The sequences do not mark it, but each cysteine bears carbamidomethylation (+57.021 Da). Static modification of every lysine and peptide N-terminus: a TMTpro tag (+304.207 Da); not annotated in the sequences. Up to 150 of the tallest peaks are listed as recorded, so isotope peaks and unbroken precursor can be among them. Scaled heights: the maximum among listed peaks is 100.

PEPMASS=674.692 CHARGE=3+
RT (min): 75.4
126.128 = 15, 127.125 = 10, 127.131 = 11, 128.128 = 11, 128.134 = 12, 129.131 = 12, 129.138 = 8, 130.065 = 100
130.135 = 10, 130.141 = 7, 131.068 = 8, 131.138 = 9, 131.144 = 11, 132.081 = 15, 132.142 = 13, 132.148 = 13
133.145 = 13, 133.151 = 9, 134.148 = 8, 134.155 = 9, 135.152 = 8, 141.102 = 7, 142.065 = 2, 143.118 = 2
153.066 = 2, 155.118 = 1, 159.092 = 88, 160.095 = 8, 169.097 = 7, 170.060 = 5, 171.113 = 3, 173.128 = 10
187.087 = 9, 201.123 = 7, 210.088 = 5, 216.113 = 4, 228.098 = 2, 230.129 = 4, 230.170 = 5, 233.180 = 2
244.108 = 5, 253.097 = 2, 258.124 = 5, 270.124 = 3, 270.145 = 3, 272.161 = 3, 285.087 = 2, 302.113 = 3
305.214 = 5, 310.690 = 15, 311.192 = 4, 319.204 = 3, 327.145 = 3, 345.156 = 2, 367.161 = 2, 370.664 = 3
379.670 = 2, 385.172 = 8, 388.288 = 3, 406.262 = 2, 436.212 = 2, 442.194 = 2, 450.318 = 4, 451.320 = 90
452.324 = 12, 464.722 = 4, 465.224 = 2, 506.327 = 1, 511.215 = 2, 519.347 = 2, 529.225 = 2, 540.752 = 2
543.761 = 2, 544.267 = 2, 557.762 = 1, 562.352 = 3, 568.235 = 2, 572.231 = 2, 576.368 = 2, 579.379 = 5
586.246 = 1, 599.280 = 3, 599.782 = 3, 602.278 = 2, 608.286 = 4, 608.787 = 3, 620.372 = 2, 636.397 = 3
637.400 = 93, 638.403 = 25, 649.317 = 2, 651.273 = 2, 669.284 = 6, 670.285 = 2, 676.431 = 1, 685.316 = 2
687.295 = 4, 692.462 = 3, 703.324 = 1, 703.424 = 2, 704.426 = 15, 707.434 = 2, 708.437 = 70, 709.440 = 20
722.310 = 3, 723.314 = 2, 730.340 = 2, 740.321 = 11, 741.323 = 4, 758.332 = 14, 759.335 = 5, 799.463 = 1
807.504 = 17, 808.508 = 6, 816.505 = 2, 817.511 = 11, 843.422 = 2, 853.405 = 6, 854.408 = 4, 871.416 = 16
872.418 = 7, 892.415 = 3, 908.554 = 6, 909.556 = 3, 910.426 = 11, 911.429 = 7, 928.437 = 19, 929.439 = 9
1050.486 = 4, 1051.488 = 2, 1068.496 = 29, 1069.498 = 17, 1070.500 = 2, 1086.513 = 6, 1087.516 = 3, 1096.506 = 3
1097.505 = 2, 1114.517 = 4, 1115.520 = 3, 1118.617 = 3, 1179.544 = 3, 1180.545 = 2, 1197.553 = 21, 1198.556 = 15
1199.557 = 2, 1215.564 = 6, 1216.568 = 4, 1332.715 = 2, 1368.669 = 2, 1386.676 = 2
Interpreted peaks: 637.400 [y2] | 451.320 [y1] | 159.092 [Imm-W] | 708.437 [y3] | 638.403 [y2 isotope] | 1197.553 [b9-H2O] | 709.440 [y3 isotope] | 928.437 [b7] | 807.504 [y4] | 871.416 [b6] | 126.128 [reporter ion] | 310.690 [y2-NH3^2+] | 1198.556 [b9-H2O isotope] | 758.332 [b5] | 132.148 [reporter ion] | 132.142 [reporter ion] | 133.145 [reporter ion] | 129.131 [reporter ion] | 452.324 [y1 isotope] | 128.134 [reporter ion] | 128.128 [reporter ion] | 127.131 [reporter ion] | 740.321 [b5-H2O] | 910.426 [b7-H2O] | 131.144 [reporter ion] | 173.128 [int TV-CO] | 130.135 [reporter ion] | 127.125 [reporter ion] | 133.151 [reporter ion] | 131.138 [reporter ion] | 134.155 [reporter ion] | 929.439 [b7 isotope] | 134.148 [reporter ion] | 129.138 [reporter ion] | 135.152 [reporter ion] | 160.095 [Imm-W isotope] | 130.141 [reporter ion] | 872.418 [b6 isotope] | 201.123 [int TV] | 911.429 [b7-H2O isotope] | 853.405 [b6-H2O] | 908.554 [y5] | 669.284 [b4-H2O] | 1215.564 [b9] | 808.508 [y4 isotope] | 244.108 [int GW] | 759.335 [b5 isotope] | 305.214 [intact tag] | 258.124 [int AW] | 1114.517 [b8] | 1216.568 [b9 isotope] | 216.113 [int GW-CO] | 230.129 [int AW-CO] | 311.192 [y2-NH3^2+ isotope] | 741.323 [b5-H2O isotope] | 687.295 [b4] | 854.408 [b6-H2O isotope] | 319.204 [y2^2+] | 327.145 [int GWT-H2O] | 1115.520 [b8 isotope] | 1096.506 [b8-H2O] | 909.556 [y5 isotope] | 171.113 [int LG] | 272.161 [int TVA] | 529.225 [b2] | 843.422 [a6] | 1199.557 [b9-H2O 2nd isotope] | 143.118 [int LG-CO] | 730.340 [a5] | 620.372 [y2-NH3] | 511.215 [b2-H2O] | 670.285 [b4-H2O isotope] | 1097.505 [b8-H2O isotope] | 345.156 [int GWT] | 568.235 [b3-H2O] | 586.246 [b3]
Top candidate: GS[+79.9663]GTALGWTVAWK
Probability correct: 0.98
Other candidates: nothing close
Molecular formula: C78[13C]14H143N18[15N]4O26P
Monoisotopic mass: 2021.0633 Da
From protein: Streptavidin (P22629)
Residues: 92-104
Termini: one end was not made by the enzyme
Residues the ladder does not order: G1-S2

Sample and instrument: Source species: Mus musculus. Proteins were cut into peptides with trypsin. Ions fragmented via HCD.